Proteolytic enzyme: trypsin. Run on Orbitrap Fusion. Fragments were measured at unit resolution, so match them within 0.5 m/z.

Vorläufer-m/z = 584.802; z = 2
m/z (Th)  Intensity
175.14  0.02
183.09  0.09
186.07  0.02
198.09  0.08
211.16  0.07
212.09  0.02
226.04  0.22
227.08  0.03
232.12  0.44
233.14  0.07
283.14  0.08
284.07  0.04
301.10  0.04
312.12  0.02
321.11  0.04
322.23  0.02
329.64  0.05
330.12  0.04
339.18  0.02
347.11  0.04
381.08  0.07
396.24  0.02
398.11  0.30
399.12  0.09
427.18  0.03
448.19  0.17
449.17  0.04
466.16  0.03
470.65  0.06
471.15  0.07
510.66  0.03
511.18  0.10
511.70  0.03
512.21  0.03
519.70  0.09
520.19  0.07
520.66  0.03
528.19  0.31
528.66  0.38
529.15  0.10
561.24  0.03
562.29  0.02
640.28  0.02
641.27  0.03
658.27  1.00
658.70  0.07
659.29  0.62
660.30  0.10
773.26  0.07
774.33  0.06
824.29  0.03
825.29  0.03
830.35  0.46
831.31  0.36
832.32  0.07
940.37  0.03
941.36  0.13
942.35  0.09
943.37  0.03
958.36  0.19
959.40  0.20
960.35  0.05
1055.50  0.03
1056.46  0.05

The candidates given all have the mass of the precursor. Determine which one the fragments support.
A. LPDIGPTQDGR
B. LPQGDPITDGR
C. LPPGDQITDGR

Candidate B. Looking at matched b and y ions, we get 7 for A, 16 for B and 9 for C.

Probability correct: 99%
What each peak is: 175.14 is y1, 183.09 is a2, 211.16 is b2, 232.12 is y2, 321.11 is b3-H2O, 329.64 is y6^2, 330.12 is y3-NH3, 339.18 is b3, 347.11 is y3, 396.24 is b4, 448.19 is y4, 449.17 is y4 iso1, 511.18 is b5, 519.70 is y10-H2O^2 or y10-NH3^2, 528.66 is y10^2, 561.24 is y5, 640.28 is y6-H2O, 641.27 is y6-NH3, 658.27 is y6, 773.26 is y7, 830.35 is y8, 940.37 is y9-H2O, 941.36 is y9-NH3, 942.35 is y9-NH3 iso1, 958.36 is y9, 1055.50 is y10